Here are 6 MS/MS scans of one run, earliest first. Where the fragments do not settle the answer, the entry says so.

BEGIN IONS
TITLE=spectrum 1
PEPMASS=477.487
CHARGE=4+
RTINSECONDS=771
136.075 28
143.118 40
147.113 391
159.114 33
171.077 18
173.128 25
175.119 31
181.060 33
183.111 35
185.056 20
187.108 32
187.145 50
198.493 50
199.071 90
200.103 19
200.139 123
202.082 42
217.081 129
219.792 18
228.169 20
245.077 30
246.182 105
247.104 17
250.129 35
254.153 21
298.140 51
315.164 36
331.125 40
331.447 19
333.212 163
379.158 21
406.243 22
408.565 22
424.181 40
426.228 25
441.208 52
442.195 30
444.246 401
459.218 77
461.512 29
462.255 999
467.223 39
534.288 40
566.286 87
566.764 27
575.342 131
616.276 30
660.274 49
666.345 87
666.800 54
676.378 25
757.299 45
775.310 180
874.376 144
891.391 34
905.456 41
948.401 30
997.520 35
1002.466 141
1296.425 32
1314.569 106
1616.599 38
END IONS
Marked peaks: 147.11 is y1 | 246.18 is y2 | 333.21 is y3 | 462.26 is y4 | 575.34 is y5 | 676.38 is y6 | 905.46 is y8 | 200.14 is b2 | 315.16 is b3 | 660.27 is b6 | 775.31 is b7 | 874.38 is b8 | 1002.47 is b9 | 616.28 is b11²⁺ | 666.80 is b12²⁺ | 228.17 is y2-H2O | 444.25 is y4-H2O | 183.11 is b2-NH3 | 298.14 is b3-NH3 | 757.30 is b7-H2O | 379.16 is b7-H2O²⁺ | 1314.57 is b12-H2O | 159.11 is SV-CO internal | 187.11 is SV internal | 199.07 is TD-H2O internal | 217.08 is TD internal | 245.08 is DE internal | 331.13 is NN[+0.9840]T internal | 459.22 is KNN[+0.9840]T internal
Interpretation: AKDETDDVKNN[+0.9840]TIESVK, uncertain or AKDETDDVKN[+0.9840]NTIESVK, uncertain
Same sequence; the site is what is uncertain.
Organism: Sordaria macrospora
Measured neutral mass: 1905.919 Da

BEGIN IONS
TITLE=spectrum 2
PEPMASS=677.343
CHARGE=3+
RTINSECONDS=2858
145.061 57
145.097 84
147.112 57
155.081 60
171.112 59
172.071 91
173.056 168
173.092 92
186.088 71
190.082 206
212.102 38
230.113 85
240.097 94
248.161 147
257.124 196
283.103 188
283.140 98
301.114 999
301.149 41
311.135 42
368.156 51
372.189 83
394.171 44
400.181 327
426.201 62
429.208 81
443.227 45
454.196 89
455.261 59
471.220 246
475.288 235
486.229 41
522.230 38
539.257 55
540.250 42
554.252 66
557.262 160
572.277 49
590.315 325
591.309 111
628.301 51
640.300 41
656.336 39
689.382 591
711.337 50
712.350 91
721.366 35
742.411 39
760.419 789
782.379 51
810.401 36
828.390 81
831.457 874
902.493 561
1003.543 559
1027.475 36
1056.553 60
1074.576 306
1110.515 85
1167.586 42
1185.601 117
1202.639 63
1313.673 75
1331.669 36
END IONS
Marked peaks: 147.11 is y1 | 248.16 is y2 | 475.29 is y4 | 590.32 is y5 | 689.38 is y6 | 760.42 is y7 | 831.46 is y8 | 902.49 is y9 | 1003.54 is y10 | 1074.58 is y11 | 1202.64 is y12 | 173.06 is b2 | 301.11 is b3 | 400.18 is b4 | 471.22 is b5 | 828.39 is b8 | 1027.48 is b10 | 742.41 is y7-H2O | 1185.60 is y12-NH3 | 1313.67 is y13-NH3 | 721.37 is y14-NH3²⁺ | 283.10 is b3-H2O | 454.20 is b5-NH3 | 554.25 is b6-H2O | 1110.52 is b11-H2O | 145.06 is a2 | 372.19 is a4 | 443.23 is a5 | 145.10 is AT-CO internal | 155.08 is AT-H2O internal | 171.11 is VA internal | 173.09 is AT internal | 186.09 is GQ internal | 212.10 is TQ-H2O internal | 230.11 is TQ internal | 257.12 is QQ internal | 283.14 is ATQ-H2O internal | 301.15 is ATQ internal | 429.21 is ATQQ internal | 486.23 is TQQQ internal
Interpretation: DGQVATQQQATAAAVDNLTK, secure
Organism: Sordaria macrospora
Measured neutral mass: 2029.007 Da

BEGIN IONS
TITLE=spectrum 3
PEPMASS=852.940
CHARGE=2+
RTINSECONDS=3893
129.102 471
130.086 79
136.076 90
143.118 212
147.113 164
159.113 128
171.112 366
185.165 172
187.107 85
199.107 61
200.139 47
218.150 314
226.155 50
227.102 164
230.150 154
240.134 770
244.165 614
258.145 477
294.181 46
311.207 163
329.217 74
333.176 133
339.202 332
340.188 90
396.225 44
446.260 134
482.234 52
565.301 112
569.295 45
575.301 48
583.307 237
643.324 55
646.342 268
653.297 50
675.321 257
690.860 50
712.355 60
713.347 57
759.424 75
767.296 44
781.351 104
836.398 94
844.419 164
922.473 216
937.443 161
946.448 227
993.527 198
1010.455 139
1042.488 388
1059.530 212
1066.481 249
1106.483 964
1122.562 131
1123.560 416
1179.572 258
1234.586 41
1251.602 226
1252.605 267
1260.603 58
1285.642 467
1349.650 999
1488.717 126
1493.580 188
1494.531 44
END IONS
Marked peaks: 147.11 is y1 | 218.15 is y2 | 333.18 is y3 | 446.26 is y4 | 575.30 is y5 | 646.34 is y6 | 759.42 is y7 | 922.47 is y8 | 993.53 is y9 | 1122.56 is y10 | 1251.60 is y11 | 583.31 is b5 | 712.36 is b6 | 946.45 is b8 | 1059.53 is b9 | 129.10 is y1-H2O | 130.09 is y1-NH3 | 200.14 is y2-H2O | 1234.59 is y11-NH3 | 565.30 is b5-H2O | 844.42 is precursor-NH3²⁺ | 136.08 is Imm-Y | 1252.61 is y11 iso1
Interpretation: [-18.0106]-ELTKEEAYIAELDAK, favoured
Measured neutral mass: 1703.865 Da

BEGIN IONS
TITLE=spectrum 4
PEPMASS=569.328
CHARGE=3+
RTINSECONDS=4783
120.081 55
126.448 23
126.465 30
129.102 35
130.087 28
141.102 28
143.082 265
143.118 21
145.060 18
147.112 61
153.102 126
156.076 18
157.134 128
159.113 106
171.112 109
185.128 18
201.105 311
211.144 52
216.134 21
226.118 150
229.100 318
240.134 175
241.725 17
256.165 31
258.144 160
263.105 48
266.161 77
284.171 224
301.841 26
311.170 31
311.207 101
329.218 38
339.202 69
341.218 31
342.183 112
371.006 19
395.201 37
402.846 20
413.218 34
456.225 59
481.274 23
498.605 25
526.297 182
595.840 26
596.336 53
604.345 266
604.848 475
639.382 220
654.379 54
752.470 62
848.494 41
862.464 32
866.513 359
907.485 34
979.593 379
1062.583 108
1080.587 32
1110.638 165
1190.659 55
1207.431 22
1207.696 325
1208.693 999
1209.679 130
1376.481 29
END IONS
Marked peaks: 147.11 is y1 | 284.17 is y2 | 413.22 is y3 | 526.30 is y4 | 639.38 is y5 | 752.47 is y6 | 866.51 is y7 | 979.59 is y8 | 1110.64 is y9 | 1207.70 is y10 | 604.35 is y10²⁺ | 143.08 is b2 | 256.17 is b3 | 596.34 is b7 | 129.10 is y1-H2O | 130.09 is y1-NH3 | 266.16 is y2-H2O | 395.20 is y3-H2O | 848.49 is y7-H2O | 1190.66 is y10-NH3 | 595.84 is y10-NH3²⁺ | 481.27 is b6-H2O | 240.13 is IGS-H2O internal | 258.14 is IGS internal | 341.22 is INL internal | 342.18 is PMI internal | 456.23 is PMIN internal
Interpretation: AAIGSVPMINLLLEHK, secure
Organism: Sordaria macrospora
Measured neutral mass: 1704.962 Da

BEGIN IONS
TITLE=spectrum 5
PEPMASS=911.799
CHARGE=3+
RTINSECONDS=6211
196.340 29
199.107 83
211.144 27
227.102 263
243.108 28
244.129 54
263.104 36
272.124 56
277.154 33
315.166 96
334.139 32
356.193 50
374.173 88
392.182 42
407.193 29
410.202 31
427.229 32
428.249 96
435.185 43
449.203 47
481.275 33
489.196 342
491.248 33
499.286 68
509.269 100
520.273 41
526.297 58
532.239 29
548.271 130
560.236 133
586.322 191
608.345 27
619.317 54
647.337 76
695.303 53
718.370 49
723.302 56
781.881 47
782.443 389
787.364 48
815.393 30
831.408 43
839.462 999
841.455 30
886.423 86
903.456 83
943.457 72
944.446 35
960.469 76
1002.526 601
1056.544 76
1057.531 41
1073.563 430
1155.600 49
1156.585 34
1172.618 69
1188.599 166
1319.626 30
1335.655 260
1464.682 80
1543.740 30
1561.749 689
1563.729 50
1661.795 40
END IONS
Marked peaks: 244.13 is y2 | 315.17 is y3 | 428.25 is y4 | 499.29 is y5 | 586.32 is y6 | 782.44 is y8 | 839.46 is y9 | 1002.53 is y10 | 1188.60 is y12 | 1335.66 is y13 | 1464.68 is y14 | 1561.75 is y15 | 272.12 is b3 | 435.19 is b4 | 548.27 is b5 | 647.34 is b6 | 718.37 is b7 | 903.46 is b9 | 960.47 is b10 | 1073.56 is b11 | 1172.62 is b12 | 227.10 is y2-NH3 | 481.28 is y5-H2O | 1543.74 is y15-H2O | 815.39 is b8-NH3 | 886.42 is b9-NH3 | 943.46 is b10-NH3 | 1056.54 is b11-NH3 | 1155.60 is b12-NH3 | 407.19 is a4 | 520.27 is a5 | 243.11 is NAG internal | 263.10 is FD internal | 277.15 is YL internal | 334.14 is FDA internal | 356.19 is VANA internal | 374.17 is PEF internal | 392.18 is DYL internal | 489.20 is PEFD internal | 491.25 is VDYL internal | 560.24 is PEFDA internal | 723.30 is PEFDAY internal
Interpretation: GVDYLVANAGIVPEFDAYGPVSALAD[-18.0106]K, probable
Organism: Sordaria macrospora
Measured neutral mass: 2732.375 Da

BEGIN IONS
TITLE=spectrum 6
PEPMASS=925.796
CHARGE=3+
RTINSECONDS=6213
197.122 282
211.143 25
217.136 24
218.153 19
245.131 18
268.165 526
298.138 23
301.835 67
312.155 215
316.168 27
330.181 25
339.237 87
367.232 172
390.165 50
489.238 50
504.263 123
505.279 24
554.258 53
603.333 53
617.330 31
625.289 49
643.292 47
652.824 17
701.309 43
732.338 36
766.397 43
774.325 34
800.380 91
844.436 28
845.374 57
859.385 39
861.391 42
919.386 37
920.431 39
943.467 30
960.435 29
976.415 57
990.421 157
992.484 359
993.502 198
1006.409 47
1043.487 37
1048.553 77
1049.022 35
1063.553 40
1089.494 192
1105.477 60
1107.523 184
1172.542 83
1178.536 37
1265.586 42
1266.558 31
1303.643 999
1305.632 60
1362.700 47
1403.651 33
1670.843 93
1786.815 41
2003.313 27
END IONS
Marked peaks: 504.26 is y4 | 603.33 is y5 | 766.40 is y6 | 992.48 is y8 | 1107.52 is y9 | 554.26 is y9²⁺ | 1303.64 is y11 | 245.13 is b2 | 316.17 is b3 | 919.39 is b8 | 990.42 is b9 | 1089.49 is b10 | 217.14 is a2 | 268.17 is AVP internal | 312.16 is PVD internal | 367.23 is VAVP internal | 390.17 is PEY internal | 617.33 is PEYVK internal | 701.31 is PVDPEY internal
Interpretation: IMAMDDLEAVP[+15.9949]VAVPVDPEYVKDEL at M+1, uncertain or IMAM[+15.9949]DDLEAVPVAVPVDPEYVKDEL at M+1, outside chance
Same sequence; the site is what is uncertain.
Organism: Sordaria macrospora
Measured neutral mass: 2774.366 Da (M+1 peak)

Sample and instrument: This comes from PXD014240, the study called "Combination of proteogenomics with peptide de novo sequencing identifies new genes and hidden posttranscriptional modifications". Organism(s): Sordaria macrospora. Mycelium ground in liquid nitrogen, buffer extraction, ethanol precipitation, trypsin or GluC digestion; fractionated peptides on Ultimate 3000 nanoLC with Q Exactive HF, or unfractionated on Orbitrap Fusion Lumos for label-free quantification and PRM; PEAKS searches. Sample conditions: strain: R19027 (wild type); genotype: wild type; genome: PRJNA391581; material: mycelium; time: 7 days; medium: BMM liquid medium; method: trypsin digestion, pH 8. Digestion was done with trypsin.